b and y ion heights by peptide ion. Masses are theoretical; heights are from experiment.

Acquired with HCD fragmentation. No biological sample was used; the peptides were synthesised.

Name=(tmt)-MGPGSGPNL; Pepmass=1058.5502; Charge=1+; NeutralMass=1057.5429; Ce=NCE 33
     ProductMz    rel. int. %            ion
       343.198             34             y3
       361.211             76             b1
       400.219             15             y4
       418.232             69             b2
       515.285             15             b3
       572.306             59             b4
       641.325             77             y7
       659.338            100             b5
       698.347             99             y8
       716.360             95             b6
       813.413              6             b7
       927.456             50             b8

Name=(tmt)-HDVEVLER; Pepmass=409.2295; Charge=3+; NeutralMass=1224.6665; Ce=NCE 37
     ProductMz    rel. int. %            ion
       175.119             45             y1
       184.118             33         b1(2+)
       241.632             42         b2(2+)
       291.166              5         b3(2+)
       304.162             14             y2
       355.687              4         b4(2+)
       367.229             45             b1
       417.246             32             y3
       482.256            100             b2
       516.314             31             y4
       526.285              2         b7(2+)
       581.324             12             b3
       645.357             26             y5
       710.367             12             b4
       744.425              2             y6

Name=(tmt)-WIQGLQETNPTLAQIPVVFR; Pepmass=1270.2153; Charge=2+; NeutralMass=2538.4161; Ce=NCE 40
     ProductMz    rel. int. %            ion
       175.119             31             y1
       416.250            100             b1
       529.334             51             b2
       617.377             45             y5
       657.392             38             b3
       714.414             41             b4
       730.461              8             y6
       827.498             31             b5
       858.520              7             y7
       929.557             11             y8
       955.556             20             b6
      1042.641              6             y9
      1084.599             15             b7
      1185.646             10             b8
      1240.741             27            y11
      1299.689             21             b9
      1354.784             12            y12
      1455.832             19            y13
      1584.874              6            y14
      1712.933             10            y15
      1883.039             11            y17

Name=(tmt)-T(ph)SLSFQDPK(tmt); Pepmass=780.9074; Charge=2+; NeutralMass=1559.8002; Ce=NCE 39
     ProductMz    rel. int. %            ion
       376.276             11             y1
       411.184              4             b1
       473.328            100             y2
       498.216              1             b2
       588.355              3             y3
       611.300              1             b3
       716.414              2             y4
       863.482              1             y5
       950.514              2             y6
      1088.486              2             b7
      1150.631              1             y8

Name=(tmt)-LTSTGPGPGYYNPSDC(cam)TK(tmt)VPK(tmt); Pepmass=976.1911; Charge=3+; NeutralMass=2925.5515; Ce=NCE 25
     ProductMz    rel. int. %            ion
       343.254             22             b1
       376.276              4             y1
       444.302             13             b2
       465.331              6         y4(2+)
       473.328             81             y2
       515.855              6         y5(2+)
       531.334             11             b3
       572.397             15             y3
       595.870            100         y6(2+)
       632.382             24             b4
       653.384              6         y7(2+)
       689.403             33             b5
       696.900              1         y8(2+)
       745.426             55         y9(2+)
       786.456              1             b6
       802.448             20        y10(2+)
       843.477             16             b7
       883.979             14        y11(2+)
       929.655              4             y4
       965.511              5        y12(2+)
       994.022              2        y13(2+)
       997.552              6             b9
      1030.703              2             y5
      1042.548             17        y14(2+)
      1071.059              4        y15(2+)
      1119.585             30        y16(2+)
      1148.096             24        y17(2+)
      1160.615              8            b10
      1178.088             16        b18(2+)
      1190.733              4             y6
      1198.620              8        y18(2+)
      1227.622             49        b19(2+)
      1242.136             11        y19(2+)
      1292.660             14        y20(2+)
      1305.760              2             y7
      1323.678              7            b11
      1392.792              3             y8
      1437.721             13            b12
      1489.845              8             y9
      1603.888              3            y10
      1736.833             13            b15
      1766.951              1            y11

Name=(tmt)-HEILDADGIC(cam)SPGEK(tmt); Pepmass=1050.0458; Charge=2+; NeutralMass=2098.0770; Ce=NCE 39
     ProductMz    rel. int. %            ion
       367.229             57             b1
       376.276             46             y1
       496.272            100             b2
       609.356             51             b3
       659.393             87             y4
       722.440             18             b4
       746.425             31             y5
       837.467             54             b5
       906.455             27             y6
       908.504             12             b6
      1023.531             31             b7
      1076.561             42             y8
      1080.552             23             b8
      1191.588             11             y9
      1262.625             23            y10

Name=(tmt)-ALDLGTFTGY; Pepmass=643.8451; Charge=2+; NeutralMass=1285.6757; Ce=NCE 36
     ProductMz    rel. int. %            ion
       182.081             38             y1
       239.103             30             y2
       301.207             10             b1
       340.150              7             y3
       414.291             13             b2
       529.318            100             b3
       642.402             38             b4
       699.424             77             b5
       800.472             93             b6
       947.540             17             b7
      1048.588              4             b8
      1105.609              4             b9

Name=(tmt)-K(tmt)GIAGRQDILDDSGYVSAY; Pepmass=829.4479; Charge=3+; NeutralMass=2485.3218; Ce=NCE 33
     ProductMz    rel. int. %            ion
       182.081             51             y1
       253.118             20             y2
       294.218              2         b1(2+)
       322.728              1         b2(2+)
       340.150              6             y3
       379.270              2         b3(2+)
       439.219              2             y4
       521.350              3         b6(2+)
       587.428              5             b1
       642.893             35         b8(2+)
       699.435              6         b9(2+)
       755.977              7        b10(2+)
       813.491             34        b11(2+)
       828.571              2             b4
       871.004             41        b12(2+)
       914.520             11        b13(2+)
       943.031            100        b14(2+)
      1024.562             79        b15(2+)
      1074.097             17        b16(2+)
      1117.613              9        b17(2+)
      1153.131              3        b18(2+)

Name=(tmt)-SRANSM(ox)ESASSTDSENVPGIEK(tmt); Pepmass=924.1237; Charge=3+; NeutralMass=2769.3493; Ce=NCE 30
     ProductMz    rel. int. %            ion
       376.276              7             y1
       386.742             29         y5(2+)
       436.276              2         y6(2+)
       505.318              9             y2
       511.250              1         b7(2+)
       590.285              2         b9(2+)
       618.402              3             y3
       633.801              1        b10(2+)
       658.383              1             b4
       675.424              8             y4
       677.317              2        b11(2+)
       727.841              1        b12(2+)
       772.477            100             y5
       785.354             18        b13(2+)
       828.870              3        b14(2+)
       871.545              4             y6
       892.451              3             b6
       893.392             12        b15(2+)
       950.413             48        b16(2+)
       985.588              5             y7
       999.947             49        b17(2+)
      1076.984              2        b19(2+)
      1114.631              2             y8
      1133.526              1        b20(2+)
      1179.562              1             b9
      1201.663              5             y9
      1316.690              2            y10
      1569.701              1            b13

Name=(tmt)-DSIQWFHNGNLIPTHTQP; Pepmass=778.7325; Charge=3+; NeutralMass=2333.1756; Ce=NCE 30
     ProductMz    rel. int. %            ion
       116.071              5             y1
       244.129              4             y2
       345.177              2             y3
       482.236              4             y4
       545.313              5             b3
       572.293             29         b7(2+)
       583.283              4             y5
       629.314             32         b8(2+)
       657.825              9         b9(2+)
       664.839              5        y12(2+)
       673.372             30             b4
       680.336             27             y6
       714.847             45        b10(2+)
       771.389             84        b11(2+)
       793.420              6             y7
       827.931            100        b12(2+)
       859.451             30             b5
       926.981             10        b14(2+)
      1006.520             30             b6
      1046.034              5        b16(2+)
      1077.569              6            y10